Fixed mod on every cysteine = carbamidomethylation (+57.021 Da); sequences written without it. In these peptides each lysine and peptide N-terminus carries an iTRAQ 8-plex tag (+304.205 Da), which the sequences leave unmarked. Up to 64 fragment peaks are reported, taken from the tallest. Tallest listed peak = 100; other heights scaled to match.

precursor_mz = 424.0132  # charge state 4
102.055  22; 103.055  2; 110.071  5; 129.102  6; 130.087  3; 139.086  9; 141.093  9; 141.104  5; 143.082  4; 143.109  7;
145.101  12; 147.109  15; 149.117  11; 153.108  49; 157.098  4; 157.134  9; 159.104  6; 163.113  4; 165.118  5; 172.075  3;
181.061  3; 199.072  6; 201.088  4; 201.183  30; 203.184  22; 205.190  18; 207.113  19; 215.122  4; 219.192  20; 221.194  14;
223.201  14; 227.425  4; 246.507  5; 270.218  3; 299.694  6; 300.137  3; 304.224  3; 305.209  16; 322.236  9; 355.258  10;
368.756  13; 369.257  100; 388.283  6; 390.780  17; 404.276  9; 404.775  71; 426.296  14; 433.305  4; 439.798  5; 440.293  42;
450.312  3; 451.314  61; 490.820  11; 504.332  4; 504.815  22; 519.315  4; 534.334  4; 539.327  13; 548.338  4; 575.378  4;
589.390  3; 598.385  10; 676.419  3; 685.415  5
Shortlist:
1. KAAESFK | 0.99
Monoisotopic mass: 1692.0338 Da
Precursor mass error: -6.0 ppm
Intensity explained: 46%
Bonds covered: 6 of 6
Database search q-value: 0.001
Neutral mass: 1692.024 Da
Marked peaks:
| m/z | ion |
|---|---|
| 369.257 | b1 2+ |
| 404.775 | b2 2+ |
| 451.314 | y1 |
| 440.293 | b3 2+ |
| 504.815 | b4 2+ |
| 102.055 | immonium E |
| 305.209 | intact tag |
| 539.327 | b5-H2O 2+ |
| 598.385 | y2 |
| 299.694 | y2 2+ |
| 685.415 | y3 |
| 201.088 | AE internal |
| 433.305 | y1-H2O |
| 143.082 | AA internal |

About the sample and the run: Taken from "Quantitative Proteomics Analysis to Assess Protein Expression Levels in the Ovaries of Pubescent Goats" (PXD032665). Biological source: Capra hircus. Experimental condition: strain: Anhui white goat; material: ovary; itraq mix: prepubertal and pubertal ovaries. Digestion was done with trypsin. Data were collected on Q Exactive HF.